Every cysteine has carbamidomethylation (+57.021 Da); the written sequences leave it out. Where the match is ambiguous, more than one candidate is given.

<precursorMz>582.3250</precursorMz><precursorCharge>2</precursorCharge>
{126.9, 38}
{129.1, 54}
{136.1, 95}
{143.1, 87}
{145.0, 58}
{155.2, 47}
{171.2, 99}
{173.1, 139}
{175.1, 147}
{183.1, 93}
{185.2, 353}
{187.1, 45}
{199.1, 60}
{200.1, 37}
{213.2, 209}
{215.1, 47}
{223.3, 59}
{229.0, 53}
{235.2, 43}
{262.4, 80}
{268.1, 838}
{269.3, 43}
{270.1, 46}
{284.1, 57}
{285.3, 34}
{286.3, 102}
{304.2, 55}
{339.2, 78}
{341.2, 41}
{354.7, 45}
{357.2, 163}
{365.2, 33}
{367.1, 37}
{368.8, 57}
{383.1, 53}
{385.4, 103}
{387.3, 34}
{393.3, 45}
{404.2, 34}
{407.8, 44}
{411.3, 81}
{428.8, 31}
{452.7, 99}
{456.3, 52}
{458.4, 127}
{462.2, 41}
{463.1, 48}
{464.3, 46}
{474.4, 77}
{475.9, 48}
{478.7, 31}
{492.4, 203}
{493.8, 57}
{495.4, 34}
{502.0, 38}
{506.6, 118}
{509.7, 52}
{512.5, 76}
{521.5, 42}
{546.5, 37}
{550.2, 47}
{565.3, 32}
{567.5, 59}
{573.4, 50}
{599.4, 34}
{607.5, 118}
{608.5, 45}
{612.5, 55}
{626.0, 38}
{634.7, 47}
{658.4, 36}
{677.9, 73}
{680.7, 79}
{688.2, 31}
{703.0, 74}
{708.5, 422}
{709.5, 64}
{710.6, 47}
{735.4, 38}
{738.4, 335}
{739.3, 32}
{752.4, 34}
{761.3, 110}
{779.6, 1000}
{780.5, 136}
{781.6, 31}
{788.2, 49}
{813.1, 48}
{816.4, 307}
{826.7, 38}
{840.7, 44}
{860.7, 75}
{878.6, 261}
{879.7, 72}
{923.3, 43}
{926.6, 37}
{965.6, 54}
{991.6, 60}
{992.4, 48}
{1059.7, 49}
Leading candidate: ATLVATDVFAR
Confidence: 0.99
Modifications: none | Molecular formula: C52H86N14O16 | Monoisotopic mass: 1162.6346 Da | Intensity explained: 41% | Backbone bonds with an ion: 8 of 10 | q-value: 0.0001 | Observed mass: 1162.635 Da | Order taken from the database: A1-T2, F9-A10
Fragment ions: b(2)-H2O 155.2 | b(2) 173.1 | y(1) 175.1 | b(3)-H2O 268.1 | b(3) 286.3 | b(4) 385.4 | y(3) 393.3 | y(4)-H2O 474.4 | y(4) 492.4 | y(5) 607.5 | y(5) M+1 608.5 | y(6) 708.5 | y(6) M+1 709.5 | y(7) 779.6 | y(7) M+1 780.5 | y(8) 878.6 | y(8) M+1 879.7 | y(9) 991.6

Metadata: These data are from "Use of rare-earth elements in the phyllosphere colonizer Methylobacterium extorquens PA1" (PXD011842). The sample analysed here came from Methylorubrum extorquens PA1. The study examines how rare-earth elements such as La3+ regulate methanol dehydrogenases and other proteins in the phyllosphere bacterium Methylobacterium extorquens PA1. Proteomes of bacteria recovered from Arabidopsis thaliana leaves (in planta) were compared with those of bacteria grown on plates, and La3+-regulated proteins were identified in defined media. The sample: strain: PA1; material: bacterial cells. The peptides result from digestion with trypsin. MS/MS on Orbitrap Fusion, fragmentation by HCD. Low-resolution MS/MS; allow 0.5 m/z on fragment masses.